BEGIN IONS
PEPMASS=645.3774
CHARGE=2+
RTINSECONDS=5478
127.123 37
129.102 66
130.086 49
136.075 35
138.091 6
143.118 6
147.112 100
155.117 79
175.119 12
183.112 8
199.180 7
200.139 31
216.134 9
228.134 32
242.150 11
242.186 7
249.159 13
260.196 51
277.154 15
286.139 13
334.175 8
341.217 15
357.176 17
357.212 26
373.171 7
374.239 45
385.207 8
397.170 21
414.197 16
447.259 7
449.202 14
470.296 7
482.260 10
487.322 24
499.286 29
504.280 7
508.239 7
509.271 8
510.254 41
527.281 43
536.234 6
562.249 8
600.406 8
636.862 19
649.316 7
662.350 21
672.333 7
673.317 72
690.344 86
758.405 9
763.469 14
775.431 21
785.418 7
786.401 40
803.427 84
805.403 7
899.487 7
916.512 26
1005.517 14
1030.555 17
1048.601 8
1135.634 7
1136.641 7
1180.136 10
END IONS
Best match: (+26.02)-KSDGIYIINLK
How sure: 90%
Lower-ranked matches: none found
Mods: an acetaldehyde adduct on the N-terminus | Precursor error: +0.9 ppm | Intensity explained: 91% | Bond coverage: 10 of 10 | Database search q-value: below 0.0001 | Residues the ladder does not order: none
Peak annotations:
| m/z | ion |
|---|---|
| 127.123 | a1 |
| 129.102 | y1-H2O |
| 130.086 | y1-NH3 |
| 136.075 | immonium Y |
| 147.112 | y1 |
| 155.117 | b1 |
| 200.139 | int IN-CO |
| 228.134 | int IN |
| 242.150 | b2 |
| 242.186 | y2-H2O |
| 249.159 | int IY-CO |
| 260.196 | y2 |
| 277.154 | int IY |
| 286.139 | int DGI |
| 334.175 | int GIY |
| 341.217 | int IIN |
| 357.176 | b3 |
| 357.212 | y3-NH3 |
| 373.171 | int SDGI |
| 374.239 | y3 |
| 397.170 | b4-NH3 |
| 414.197 | b4 |
| 447.259 | int GIYI |
| 449.202 | int DGIY |
| 470.296 | y4-NH3 |
| 487.322 | y4 |
| 499.286 | a5 |
| 504.280 | int YIIN |
| 509.271 | b5-H2O |
| 510.254 | b5-NH3 |
| 527.281 | b5 |
| 600.406 | y5 |
| 636.862 | precursor-NH3^2 |
| 662.350 | a6 |
| 672.333 | b6-H2O |
| 673.317 | b6-NH3 |
| 690.344 | b6 |
| 763.469 | y6 |
| 775.431 | a7 |
| 785.418 | b7-H2O |
| 786.401 | b7-NH3 |
| 803.427 | b7 |
| 899.487 | b8-NH3 |
| 916.512 | b8 |
| 1030.555 | b9 |
| 1048.601 | y9 |
| 1135.634 | y10 |
| 1136.641 | y10+i |

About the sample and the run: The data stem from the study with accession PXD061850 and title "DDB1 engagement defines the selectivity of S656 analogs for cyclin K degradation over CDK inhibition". Taxon: Homo sapiens. Sample details: strain: OCI-AML5; material: cells. Peptides were generated by digestion with trypsin. Precursors were fragmented using HCD; instrument: Q Exactive HF.